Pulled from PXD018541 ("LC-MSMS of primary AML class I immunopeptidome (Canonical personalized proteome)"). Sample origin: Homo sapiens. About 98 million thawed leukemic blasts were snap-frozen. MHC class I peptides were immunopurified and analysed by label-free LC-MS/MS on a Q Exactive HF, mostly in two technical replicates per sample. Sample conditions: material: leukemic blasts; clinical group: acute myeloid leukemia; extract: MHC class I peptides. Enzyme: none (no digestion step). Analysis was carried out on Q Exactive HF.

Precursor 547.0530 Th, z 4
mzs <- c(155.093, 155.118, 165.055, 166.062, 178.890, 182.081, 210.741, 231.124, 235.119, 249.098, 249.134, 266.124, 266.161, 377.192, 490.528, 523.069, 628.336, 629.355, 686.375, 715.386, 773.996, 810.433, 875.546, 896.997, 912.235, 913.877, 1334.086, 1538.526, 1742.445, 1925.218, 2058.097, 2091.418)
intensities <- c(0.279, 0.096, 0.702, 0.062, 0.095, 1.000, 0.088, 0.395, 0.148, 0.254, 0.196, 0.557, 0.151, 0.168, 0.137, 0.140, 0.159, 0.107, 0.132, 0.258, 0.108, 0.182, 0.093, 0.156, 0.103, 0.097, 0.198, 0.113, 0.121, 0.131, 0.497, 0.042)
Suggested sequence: KHQPHKVTQYKKGKDSLY, probability 90%
Formula: C99H157N29O27; Precursor mass error: +1.2 ppm; Share of listed intensity explained: 32%; Bonds covered: 6 of 17; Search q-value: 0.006; Observed mass: 2184.183 Da; Order not shown by the fragments: Q3-H5, V7-K11, K12-L17
Peak annotations: 182.081 y(1) +Y; 810.433 y(7); 715.386 y(12)^2; 686.375 y(17)^3; 266.161 b(2) +KH; 628.336 b(5) +QPH; 249.134 b(2)-NH3; 377.192 b(3)-NH3